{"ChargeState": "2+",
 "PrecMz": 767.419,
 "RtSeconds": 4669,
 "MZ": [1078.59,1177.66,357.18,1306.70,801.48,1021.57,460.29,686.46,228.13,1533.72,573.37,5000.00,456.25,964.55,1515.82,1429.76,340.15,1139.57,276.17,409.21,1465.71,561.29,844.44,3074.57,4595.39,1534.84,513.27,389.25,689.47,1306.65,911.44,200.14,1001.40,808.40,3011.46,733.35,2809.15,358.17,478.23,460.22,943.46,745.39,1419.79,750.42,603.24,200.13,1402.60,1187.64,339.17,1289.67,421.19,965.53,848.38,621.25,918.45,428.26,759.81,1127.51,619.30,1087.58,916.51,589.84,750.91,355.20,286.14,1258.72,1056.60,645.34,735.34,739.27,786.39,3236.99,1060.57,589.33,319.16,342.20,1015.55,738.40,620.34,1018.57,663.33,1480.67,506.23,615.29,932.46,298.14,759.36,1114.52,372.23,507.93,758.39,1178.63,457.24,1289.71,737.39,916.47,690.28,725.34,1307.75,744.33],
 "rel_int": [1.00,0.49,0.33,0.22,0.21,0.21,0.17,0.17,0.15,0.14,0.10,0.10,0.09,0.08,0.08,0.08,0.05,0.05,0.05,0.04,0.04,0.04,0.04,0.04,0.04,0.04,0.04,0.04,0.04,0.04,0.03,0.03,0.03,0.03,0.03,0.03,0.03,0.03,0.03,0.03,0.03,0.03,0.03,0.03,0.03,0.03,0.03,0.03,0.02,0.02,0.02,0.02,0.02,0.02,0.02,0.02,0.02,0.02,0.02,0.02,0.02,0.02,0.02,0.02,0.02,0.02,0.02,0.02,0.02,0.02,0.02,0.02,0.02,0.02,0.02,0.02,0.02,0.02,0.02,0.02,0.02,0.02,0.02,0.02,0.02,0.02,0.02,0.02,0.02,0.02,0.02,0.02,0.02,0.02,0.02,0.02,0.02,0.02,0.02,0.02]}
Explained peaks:
  200.14 a2
  228.13 b2
  276.17 y2
  339.17 b3-H2O
  340.15 b3-NH3
  342.20 int. IEV
  357.18 b3
  389.25 y3
  456.25 b4
  460.29 y4
  513.27 b5
  573.37 y5
  589.33 y11^2+
  645.34 y12-NH3^2+
  686.46 y6
  733.35 b7
  801.48 y7
  848.38 b8
  943.46 b9-H2O
  964.55 y8
  1021.57 y9
  1060.57 y10-H2O
  1078.59 y10
  1177.66 y11
  1289.67 y12-NH3
  1306.70 y12
  1419.79 y13
ID: NIEVGGYDLIALTR (confidence 0.99)
Intensity explained: 64%
Bond coverage: 12 of 13

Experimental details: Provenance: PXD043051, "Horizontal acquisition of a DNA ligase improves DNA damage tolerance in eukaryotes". Taxon: Adineta vaga. Protease: trypsin. Acquisition was done on timsTOF Pro.